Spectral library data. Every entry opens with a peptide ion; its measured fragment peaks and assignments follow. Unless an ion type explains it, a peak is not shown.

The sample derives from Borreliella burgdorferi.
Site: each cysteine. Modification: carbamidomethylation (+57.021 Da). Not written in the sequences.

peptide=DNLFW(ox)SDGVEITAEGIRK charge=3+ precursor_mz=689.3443
m/z 120.081: 29 (Imm-F)
m/z 129.102: 37 (y1-H2O)
m/z 147.113: 12 (y1)
m/z 228.135: 12 (internal NL)
m/z 230.077: 100 (b2)
m/z 315.167: 15 (a3)
m/z 343.162: 42 (b3)
m/z 473.320: 12 (y4)
m/z 602.363: 15 (y5)
m/z 673.401: 25 (y6)
m/z 774.448: 47 (y7)
m/z 779.895: 63 (y14-H2O^2)
m/z 887.531: 28 (y8)
m/z 1016.573: 42 (y9)
m/z 1172.664: 19 (y11)
m/z 1287.691: 22 (y12)
m/z 1374.721: 33 (y13)
ID confidence: 99%